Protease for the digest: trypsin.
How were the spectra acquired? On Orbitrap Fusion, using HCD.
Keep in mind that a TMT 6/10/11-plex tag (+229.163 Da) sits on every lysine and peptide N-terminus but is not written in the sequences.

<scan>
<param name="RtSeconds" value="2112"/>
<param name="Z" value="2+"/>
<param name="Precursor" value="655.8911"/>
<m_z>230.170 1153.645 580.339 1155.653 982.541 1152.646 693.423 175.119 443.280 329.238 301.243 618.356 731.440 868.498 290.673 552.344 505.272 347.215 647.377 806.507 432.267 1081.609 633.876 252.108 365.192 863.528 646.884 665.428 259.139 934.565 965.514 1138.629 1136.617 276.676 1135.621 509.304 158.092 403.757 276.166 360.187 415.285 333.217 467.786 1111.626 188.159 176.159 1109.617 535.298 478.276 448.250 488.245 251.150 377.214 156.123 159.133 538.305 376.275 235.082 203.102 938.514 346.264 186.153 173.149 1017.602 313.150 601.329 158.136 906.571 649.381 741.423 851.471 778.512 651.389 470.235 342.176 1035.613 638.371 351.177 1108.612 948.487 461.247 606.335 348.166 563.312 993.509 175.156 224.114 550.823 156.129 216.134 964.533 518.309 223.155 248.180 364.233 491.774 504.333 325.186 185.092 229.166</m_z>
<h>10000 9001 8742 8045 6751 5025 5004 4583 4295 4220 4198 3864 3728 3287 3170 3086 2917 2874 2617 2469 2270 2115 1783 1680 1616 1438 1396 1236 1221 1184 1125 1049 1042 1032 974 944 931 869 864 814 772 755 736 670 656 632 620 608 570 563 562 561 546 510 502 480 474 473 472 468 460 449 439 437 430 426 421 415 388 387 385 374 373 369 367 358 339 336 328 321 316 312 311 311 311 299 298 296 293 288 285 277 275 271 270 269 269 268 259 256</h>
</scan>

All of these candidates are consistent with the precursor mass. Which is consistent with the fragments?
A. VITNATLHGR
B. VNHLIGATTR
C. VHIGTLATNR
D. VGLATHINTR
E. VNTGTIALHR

B: VNHLIGATTR.

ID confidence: secure
Fragment matches:
m/z 230.170: intact tag
m/z 580.339: b3
m/z 982.541: y9
m/z 693.423: b4
m/z 175.119: y1
m/z 443.280: b2
m/z 329.238: b1
m/z 301.243: a1
m/z 618.356: y6
m/z 731.440: y7
m/z 868.498: y8
m/z 552.344: a3
m/z 505.272: y5
m/z 647.377: prec-NH3++
m/z 806.507: b5
m/z 432.267: b6++
m/z 252.108: internal NH
m/z 365.192: internal NHL
m/z 863.528: b6
m/z 646.884: prec-H2O++
m/z 665.428: a4
m/z 259.139: y2-NH3
m/z 934.565: b7
m/z 965.514: y9-NH3
m/z 509.304: b8-H2O++
m/z 158.092: y1-NH3
m/z 403.757: b5++
m/z 276.166: y2
m/z 360.187: y3-NH3
m/z 415.285: a2
m/z 467.786: b7++
m/z 478.276: internal NHLI
m/z 448.250: y4
m/z 488.245: y5-NH3
m/z 251.150: internal HL
m/z 377.214: y3
m/z 203.102: internal TT
m/z 1017.602: b8-H2O
m/z 601.329: y6-NH3
m/z 906.571: a7
m/z 851.471: y8-NH3
m/z 778.512: a5
m/z 1035.613: b8
m/z 563.312: b3-NH3
m/z 224.114: internal NH-CO
m/z 964.533: y9-H2O
m/z 518.309: b8++
m/z 223.155: internal HL-CO
m/z 364.233: internal HLI
m/z 491.774: y9++
m/z 185.092: internal TT-H2O